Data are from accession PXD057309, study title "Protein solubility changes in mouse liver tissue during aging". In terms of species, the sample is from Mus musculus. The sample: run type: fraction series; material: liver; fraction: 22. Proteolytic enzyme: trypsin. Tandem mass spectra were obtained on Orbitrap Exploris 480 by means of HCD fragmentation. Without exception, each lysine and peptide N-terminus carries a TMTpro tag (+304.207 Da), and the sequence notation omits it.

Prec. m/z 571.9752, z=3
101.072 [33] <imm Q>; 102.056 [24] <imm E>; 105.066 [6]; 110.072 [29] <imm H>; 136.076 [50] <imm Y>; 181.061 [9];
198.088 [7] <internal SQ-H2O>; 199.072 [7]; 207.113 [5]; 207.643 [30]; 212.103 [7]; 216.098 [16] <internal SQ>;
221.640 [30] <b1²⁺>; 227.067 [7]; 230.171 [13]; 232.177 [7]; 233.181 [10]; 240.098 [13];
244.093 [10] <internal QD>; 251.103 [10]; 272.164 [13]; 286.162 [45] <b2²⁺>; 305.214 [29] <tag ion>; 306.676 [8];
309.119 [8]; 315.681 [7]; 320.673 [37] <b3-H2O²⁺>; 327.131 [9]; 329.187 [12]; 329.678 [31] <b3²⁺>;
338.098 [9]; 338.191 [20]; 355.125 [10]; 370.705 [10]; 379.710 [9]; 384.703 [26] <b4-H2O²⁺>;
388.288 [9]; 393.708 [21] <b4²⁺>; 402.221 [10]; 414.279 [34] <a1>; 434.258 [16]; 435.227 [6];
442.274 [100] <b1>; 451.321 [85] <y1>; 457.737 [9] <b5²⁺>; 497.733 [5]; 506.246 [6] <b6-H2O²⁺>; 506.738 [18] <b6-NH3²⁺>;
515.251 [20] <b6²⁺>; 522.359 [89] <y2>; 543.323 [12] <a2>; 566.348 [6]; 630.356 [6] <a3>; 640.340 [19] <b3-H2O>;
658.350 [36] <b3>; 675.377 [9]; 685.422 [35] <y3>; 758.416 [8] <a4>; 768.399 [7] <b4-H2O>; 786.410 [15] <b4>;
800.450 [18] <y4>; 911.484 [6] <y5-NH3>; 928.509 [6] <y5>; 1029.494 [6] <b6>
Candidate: HESQQDYAK [0.99]
Modified residues: only the fixed ones; Monoisotopic mass: 1712.8979 Da; Precursor mass error: +3.4 ppm; Intensity explained: 75%; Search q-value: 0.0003